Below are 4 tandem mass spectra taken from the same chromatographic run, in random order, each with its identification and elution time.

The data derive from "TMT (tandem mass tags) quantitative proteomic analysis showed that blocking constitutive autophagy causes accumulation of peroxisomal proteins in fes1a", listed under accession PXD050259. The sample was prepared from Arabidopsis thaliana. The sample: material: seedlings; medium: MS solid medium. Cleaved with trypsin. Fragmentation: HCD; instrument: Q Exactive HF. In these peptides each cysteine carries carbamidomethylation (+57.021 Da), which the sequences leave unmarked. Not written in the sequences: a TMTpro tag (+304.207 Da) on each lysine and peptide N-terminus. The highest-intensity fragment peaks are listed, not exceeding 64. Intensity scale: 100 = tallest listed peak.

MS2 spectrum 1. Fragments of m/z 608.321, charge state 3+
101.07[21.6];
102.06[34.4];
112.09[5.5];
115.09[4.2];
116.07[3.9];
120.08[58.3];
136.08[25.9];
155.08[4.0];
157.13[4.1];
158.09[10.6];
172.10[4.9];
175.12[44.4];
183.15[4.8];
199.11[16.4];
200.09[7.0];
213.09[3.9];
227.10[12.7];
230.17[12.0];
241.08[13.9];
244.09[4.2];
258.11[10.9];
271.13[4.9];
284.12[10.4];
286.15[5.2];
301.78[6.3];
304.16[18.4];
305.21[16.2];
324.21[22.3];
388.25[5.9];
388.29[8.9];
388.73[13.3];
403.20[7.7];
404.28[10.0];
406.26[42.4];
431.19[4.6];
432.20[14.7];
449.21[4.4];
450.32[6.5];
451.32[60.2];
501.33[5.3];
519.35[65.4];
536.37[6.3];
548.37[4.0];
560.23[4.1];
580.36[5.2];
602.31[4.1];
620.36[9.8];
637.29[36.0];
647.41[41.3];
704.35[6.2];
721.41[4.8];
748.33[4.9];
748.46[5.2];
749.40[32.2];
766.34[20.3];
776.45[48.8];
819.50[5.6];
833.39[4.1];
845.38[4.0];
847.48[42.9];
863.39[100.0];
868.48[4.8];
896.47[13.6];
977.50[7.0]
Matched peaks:
  101.07 immonium Q
  102.06 immonium E
  112.09 immonium R-NH3
  120.08 immonium F
  158.09 y1-NH3
  175.12 y1
  199.11 PE-CO internal
  227.10 PE internal
  258.11 QE internal
  284.12 PEG internal
  286.15 y2-H2O
  304.16 y2
  305.21 cleaved tag
  406.26 b1
  431.19 PEGF internal
  432.20 y7++
  501.33 b2-H2O
  519.35 b2
  560.23 PEGFE internal
  602.31 parent-H2O+++
  637.29 y5
  647.41 b3
  748.33 y6-H2O
  748.46 a4
  766.34 y6
  776.45 b4
  845.38 y7-H2O
  847.48 b5
  863.39 y7
Proposed sequence: TIQEALPEGFEER
Match confidence: very strong, 99%
RT: 67.3 min

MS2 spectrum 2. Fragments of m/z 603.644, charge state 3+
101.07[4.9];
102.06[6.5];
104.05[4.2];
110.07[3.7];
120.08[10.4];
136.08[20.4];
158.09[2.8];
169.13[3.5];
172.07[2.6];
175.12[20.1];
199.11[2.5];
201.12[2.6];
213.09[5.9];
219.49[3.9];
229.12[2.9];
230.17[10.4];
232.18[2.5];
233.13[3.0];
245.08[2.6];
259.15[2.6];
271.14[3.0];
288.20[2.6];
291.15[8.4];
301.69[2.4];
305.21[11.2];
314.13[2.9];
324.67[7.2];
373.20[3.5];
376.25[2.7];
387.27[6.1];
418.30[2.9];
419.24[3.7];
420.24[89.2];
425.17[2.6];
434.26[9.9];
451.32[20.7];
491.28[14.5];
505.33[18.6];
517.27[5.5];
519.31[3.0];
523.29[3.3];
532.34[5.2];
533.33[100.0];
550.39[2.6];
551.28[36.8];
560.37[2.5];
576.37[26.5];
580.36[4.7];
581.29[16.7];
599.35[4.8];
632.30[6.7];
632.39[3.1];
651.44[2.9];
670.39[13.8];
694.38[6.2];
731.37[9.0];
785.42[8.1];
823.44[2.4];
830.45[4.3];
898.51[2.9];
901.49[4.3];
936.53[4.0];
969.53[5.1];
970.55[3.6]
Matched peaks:
  102.06 immonium E
  104.05 immonium M
  136.08 immonium Y
  158.09 y1-NH3
  175.12 y1
  305.21 cleaved tag
  420.24 b1
  517.27 y4
  523.29 a2
  551.28 b2
  581.29 y10++
  632.30 y5
  731.37 y6
Proposed sequence: DMPPYAVVDENVR
Match confidence: very strong, 99%
RT: 63.4 min

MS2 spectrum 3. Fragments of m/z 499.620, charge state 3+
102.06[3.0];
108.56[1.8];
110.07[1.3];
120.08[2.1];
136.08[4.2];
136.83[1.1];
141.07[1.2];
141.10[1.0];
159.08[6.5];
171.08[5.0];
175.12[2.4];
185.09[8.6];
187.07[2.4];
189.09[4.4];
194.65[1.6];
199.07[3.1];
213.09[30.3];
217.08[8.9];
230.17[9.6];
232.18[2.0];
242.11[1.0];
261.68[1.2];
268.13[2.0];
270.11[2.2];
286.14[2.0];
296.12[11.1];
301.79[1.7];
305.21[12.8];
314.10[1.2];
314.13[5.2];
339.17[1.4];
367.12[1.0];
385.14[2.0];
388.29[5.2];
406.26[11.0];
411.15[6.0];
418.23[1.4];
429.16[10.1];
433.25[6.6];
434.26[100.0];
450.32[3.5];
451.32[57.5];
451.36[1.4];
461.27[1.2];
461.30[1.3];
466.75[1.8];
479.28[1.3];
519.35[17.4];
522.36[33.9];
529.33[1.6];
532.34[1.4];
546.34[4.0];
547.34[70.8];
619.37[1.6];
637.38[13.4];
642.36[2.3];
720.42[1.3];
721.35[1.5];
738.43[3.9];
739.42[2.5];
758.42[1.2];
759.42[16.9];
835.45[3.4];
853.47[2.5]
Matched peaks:
  102.06 immonium E
  159.08 DA-CO internal
  185.09 PD-CO internal
  187.07 DA internal
  189.09 DT-CO internal
  199.07 DT-H2O internal
  213.09 PD internal
  217.08 DT internal
  261.68 y2++
  296.12 PDT-H2O internal
  305.21 cleaved tag
  314.13 PDT internal
  406.26 a1
  418.23 y5-H2O++
  429.16 PDTD internal
  434.26 b1
  451.32 y1
  466.75 y6-H2O++
  519.35 a2
  522.36 y2
  529.33 b2-H2O
  547.34 b2
  619.37 y3-H2O
  637.38 y3
  720.42 y4-H2O
  738.43 y4
  759.42 b4
  835.45 y5-H2O
Proposed sequence: EIPDTDAK
Match confidence: very strong, 99%
RT: 42.4 min

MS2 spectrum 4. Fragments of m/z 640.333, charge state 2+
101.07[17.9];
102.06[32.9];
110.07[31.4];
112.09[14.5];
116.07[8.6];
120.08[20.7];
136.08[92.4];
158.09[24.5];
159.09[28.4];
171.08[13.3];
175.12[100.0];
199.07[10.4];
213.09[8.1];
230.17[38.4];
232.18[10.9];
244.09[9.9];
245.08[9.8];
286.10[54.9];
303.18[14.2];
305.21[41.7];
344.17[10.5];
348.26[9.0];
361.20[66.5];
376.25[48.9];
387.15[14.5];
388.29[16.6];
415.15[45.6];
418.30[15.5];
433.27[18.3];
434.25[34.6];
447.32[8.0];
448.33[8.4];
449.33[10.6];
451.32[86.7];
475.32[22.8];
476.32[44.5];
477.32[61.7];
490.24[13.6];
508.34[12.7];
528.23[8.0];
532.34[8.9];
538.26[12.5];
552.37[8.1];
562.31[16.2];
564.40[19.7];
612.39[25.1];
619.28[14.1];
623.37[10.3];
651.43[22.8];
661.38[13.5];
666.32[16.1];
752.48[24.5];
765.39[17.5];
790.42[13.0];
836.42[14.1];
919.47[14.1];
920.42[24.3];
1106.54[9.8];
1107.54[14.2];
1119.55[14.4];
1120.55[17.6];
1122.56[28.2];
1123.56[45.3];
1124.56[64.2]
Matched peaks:
  102.06 immonium E
  112.09 immonium R-NH3
  158.09 y1-NH3
  159.09 immonium W
  175.12 y1
  305.21 cleaved tag
  344.17 y2-NH3
  361.20 y2
  418.30 b1
  490.24 y3
  532.34 b2
  619.28 y4
  661.38 b3
  790.42 b4
  919.47 b5
Proposed sequence: LNEEEWR
Match confidence: very strong, 99%
RT: 51.8 min